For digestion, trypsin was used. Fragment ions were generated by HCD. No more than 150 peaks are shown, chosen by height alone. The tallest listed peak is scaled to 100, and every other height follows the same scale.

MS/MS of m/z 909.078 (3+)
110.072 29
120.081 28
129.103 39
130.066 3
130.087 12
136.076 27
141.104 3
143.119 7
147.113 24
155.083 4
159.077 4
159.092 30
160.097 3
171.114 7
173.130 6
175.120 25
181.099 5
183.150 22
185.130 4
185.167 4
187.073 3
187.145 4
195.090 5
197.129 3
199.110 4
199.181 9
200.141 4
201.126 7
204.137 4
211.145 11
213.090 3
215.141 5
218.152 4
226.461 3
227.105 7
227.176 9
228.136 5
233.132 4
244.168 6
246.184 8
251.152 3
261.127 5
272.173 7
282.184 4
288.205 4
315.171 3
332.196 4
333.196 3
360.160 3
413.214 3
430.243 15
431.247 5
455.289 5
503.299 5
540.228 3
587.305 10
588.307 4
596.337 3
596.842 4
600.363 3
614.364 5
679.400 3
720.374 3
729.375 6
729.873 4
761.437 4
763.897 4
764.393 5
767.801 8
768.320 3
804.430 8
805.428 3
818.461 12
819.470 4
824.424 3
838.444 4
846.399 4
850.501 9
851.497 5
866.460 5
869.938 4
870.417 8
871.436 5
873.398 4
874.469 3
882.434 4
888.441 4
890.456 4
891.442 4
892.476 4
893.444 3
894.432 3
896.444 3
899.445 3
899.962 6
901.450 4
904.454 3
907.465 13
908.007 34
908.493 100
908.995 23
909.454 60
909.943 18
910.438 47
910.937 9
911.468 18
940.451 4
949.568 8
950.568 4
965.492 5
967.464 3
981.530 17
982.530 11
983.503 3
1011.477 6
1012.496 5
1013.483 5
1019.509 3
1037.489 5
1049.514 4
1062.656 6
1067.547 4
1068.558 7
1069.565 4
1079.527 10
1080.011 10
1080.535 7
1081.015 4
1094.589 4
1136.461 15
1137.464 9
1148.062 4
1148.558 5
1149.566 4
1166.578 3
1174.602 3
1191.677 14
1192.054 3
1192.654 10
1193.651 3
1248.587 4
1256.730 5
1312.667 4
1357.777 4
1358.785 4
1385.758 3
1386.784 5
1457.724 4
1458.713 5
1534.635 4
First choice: NDNSHGTNFPDSPEPIYGTQFLPR, carrying a sodium ion in place of a proton (+21.982 Da) at an undetermined site
How sure: 90%
Marked peaks: imm H at 110.072; imm F at 120.081; imm Y at 136.076; y1 at 175.120; y2 at 272.173; int FPD at 360.160; y10++ at 596.337; y10++ 13C at 596.842; y12++ at 720.374; y6 at 761.437; y13++ at 763.897; y13++ 13C at 764.393; b14++ at 767.801; y7 at 818.461; y7 13C at 819.470; y15++ at 869.938; y8 at 981.530; y8 13C at 982.530; y19++ at 1079.527; y9 at 1094.589; y20++ at 1148.062; y20++ 13C at 1148.558; y10 at 1191.677; y22++ at 1248.587